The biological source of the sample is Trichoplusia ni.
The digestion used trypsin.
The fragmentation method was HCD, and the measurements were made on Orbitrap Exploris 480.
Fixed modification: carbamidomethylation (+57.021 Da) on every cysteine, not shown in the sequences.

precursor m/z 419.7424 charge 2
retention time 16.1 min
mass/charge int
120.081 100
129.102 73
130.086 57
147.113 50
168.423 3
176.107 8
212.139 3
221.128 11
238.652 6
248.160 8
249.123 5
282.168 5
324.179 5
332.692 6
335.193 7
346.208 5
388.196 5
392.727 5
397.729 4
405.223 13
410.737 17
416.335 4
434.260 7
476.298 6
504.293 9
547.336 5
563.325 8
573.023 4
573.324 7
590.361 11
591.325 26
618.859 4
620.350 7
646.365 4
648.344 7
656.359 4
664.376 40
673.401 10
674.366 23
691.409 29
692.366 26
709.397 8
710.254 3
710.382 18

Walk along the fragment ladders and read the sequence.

At charge 2+, a precursor m/z of 419.7424 gives a neutral mass of 837.470 Da.

y series | from C-terminus | start H2O + H+ (19.018):
y1 147.113: +128.095 = K
y2 248.160: +101.047 = T
y3 335.193: +87.033 = S
y4 434.260: +99.067 = V
y5 590.361: +156.101 = R
y6 691.409: +101.048 = T
What remains between the final y ion and the whole peptide (MH+)? 147.07 = F

The b ions, taken from the N-terminus, build up from a proton (1.007):
b2 249.123: +248.116 = a gap that may be F + T (this step gives no order)
b3 405.223: +156.100 = R
b4 504.293: +99.070 = V
b5 591.325: +87.032 = S
b6 692.366: +101.041 = T
Taking water and the last b ion from MH+ leaves 128.10 = K

Sequence matched: FTRVSTK (theoretical mass 837.471 Da).

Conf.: confident, 99%
Identified fragments: 120.081 is Imm-F, 129.102 is y1-H2O, 130.086 is y1-NH3, 147.113 is y1, 664.376 is a6, 691.409 is y6, 591.325 is b5, 692.366 is b6, 674.366 is b6-H2O, 410.737 is precursor-H2O++, 405.223 is b3, 221.128 is a2, 590.361 is y5, 673.401 is y6-H2O, 504.293 is b4, 248.160 is y2, 563.325 is a5, 335.193 is y3, 434.260 is y4, 476.298 is a4, 388.196 is b3-NH3, 346.208 is y6++, 249.123 is b2